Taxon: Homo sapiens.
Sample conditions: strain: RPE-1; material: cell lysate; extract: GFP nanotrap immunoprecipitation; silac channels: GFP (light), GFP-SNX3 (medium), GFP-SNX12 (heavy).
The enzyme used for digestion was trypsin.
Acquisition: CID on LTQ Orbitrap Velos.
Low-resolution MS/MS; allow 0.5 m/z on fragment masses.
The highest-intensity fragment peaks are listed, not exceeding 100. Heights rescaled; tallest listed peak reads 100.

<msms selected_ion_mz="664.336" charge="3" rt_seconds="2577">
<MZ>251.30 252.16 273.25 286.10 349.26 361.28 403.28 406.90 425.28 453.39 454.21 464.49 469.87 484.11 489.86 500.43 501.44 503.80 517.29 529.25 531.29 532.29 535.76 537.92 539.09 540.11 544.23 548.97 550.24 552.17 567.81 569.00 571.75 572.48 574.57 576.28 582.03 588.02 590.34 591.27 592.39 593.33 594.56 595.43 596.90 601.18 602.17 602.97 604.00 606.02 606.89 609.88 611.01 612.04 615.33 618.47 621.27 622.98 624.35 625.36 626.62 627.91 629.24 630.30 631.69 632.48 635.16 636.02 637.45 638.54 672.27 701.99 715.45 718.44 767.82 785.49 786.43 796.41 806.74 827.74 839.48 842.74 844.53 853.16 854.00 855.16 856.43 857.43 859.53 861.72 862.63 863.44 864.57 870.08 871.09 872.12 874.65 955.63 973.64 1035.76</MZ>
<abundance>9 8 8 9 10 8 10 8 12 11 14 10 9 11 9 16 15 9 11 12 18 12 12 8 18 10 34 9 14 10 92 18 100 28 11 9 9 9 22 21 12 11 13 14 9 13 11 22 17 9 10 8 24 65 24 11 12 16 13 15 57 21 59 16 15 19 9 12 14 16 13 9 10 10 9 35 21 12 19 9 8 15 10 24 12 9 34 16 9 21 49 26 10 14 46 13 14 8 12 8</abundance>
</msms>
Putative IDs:
1. LHQAK[+8.0142]EQYEALQEETR[+10.0083] [high, 99%]
PTMs: a heavy SILAC label on K5 and a heavy SILAC label on R16
Molecular formula: C72[13C]12H133N19[15N]6O30
Explained intensity: 17%
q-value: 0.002
Organism: Homo sapiens
Precursor neutral mass: 1989.986 Da
Fragment assignments:
y2 286.10
y4 544.23
y5 672.27
y6 785.49
y7 856.43
y14^2+ 871.09
y15^3+ 626.62
b8^2+ 503.80
y7-NH3 839.48
b3-H2O 361.28
y6 iso1 786.43
y7 iso1 857.43